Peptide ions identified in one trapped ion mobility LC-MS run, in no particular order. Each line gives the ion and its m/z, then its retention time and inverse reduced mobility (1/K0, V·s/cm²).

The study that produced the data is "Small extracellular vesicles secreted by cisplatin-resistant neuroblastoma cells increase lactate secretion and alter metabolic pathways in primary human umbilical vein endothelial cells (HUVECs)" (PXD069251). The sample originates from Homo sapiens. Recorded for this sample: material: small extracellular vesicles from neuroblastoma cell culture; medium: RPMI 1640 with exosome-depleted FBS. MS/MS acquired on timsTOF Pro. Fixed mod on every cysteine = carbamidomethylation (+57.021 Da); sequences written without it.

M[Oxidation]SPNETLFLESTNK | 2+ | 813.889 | 29.7 min | 1.024
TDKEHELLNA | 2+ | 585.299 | 14.9 min | 0.891
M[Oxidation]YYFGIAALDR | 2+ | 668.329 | 41.3 min | 0.947
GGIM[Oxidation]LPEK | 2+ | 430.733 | 19.4 min | 0.758
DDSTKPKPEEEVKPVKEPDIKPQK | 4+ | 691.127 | 13.9 min | 0.938
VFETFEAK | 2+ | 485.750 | 22.7 min | 0.811
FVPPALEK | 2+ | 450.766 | 23.9 min | 0.777
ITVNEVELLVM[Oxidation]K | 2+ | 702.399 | 41.6 min | 0.977
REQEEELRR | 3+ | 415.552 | 8.8 min | 0.709
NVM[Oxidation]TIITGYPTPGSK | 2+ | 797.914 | 30.5 min | 1.029
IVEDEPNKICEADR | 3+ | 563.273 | 15.4 min | 0.757
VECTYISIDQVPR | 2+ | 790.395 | 32.7 min | 1.043
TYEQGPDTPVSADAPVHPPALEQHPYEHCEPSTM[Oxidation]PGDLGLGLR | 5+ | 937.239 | 35.1 min | 1.065
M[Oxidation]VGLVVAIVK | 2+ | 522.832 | 35.9 min | 0.859
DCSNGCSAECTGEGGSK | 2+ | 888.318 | 9.3 min | 1.022
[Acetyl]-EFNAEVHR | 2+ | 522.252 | 17.1 min | 0.846
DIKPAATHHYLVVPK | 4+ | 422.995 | 17.6 min | 0.780
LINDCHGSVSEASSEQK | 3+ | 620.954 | 11.7 min | 0.813
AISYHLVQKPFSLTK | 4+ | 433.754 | 28.4 min | 0.812
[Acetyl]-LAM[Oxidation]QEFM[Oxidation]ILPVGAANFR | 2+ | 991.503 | 50.7 min | 1.148
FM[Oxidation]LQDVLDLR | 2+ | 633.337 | 48.1 min | 0.937
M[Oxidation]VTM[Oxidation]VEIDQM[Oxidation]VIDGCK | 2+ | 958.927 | 30.4 min | 1.115
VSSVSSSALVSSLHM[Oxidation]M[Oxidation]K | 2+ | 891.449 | 24.0 min | 1.214
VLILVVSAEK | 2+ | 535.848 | 34.8 min | 0.862